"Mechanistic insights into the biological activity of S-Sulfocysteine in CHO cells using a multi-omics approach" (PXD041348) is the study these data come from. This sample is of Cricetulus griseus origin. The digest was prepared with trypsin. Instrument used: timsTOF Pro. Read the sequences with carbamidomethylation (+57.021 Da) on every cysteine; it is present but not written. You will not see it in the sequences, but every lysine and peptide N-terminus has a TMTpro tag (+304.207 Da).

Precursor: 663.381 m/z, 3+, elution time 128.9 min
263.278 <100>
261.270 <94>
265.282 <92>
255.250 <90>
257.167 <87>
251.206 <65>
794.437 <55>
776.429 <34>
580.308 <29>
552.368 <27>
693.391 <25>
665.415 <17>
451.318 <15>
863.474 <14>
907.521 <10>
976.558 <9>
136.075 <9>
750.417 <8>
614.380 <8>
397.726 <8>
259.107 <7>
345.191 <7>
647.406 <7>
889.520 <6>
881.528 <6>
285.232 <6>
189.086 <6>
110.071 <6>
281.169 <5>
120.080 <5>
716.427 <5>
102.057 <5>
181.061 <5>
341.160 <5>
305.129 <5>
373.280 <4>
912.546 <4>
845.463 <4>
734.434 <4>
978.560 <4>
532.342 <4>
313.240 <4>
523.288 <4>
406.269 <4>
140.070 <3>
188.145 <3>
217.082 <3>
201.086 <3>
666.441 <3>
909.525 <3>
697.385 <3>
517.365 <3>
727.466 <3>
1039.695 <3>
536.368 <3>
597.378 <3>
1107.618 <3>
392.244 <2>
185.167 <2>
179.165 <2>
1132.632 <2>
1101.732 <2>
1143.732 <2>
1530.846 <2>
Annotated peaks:
- 794.437: b5
- 776.429: b5-H2O
- 580.308: b3
- 552.368: y2
- 693.391: b4
- 451.318: y1
- 907.521: b6
- 889.520: b6-H2O
- 881.528: y5
- 978.560: b7
- 523.288: b2
- 1107.618: b8
- 392.244: b1
Hits:
1. SMGLTLAESELTK, probability 0.99
Chemical formula: C74[13C]14H152N16[15N]4O28S; Backbone bonds with an ion: 10 of 12; Precursor neutral mass: 1987.121 Da; Residues the ladder does not order: S9-L11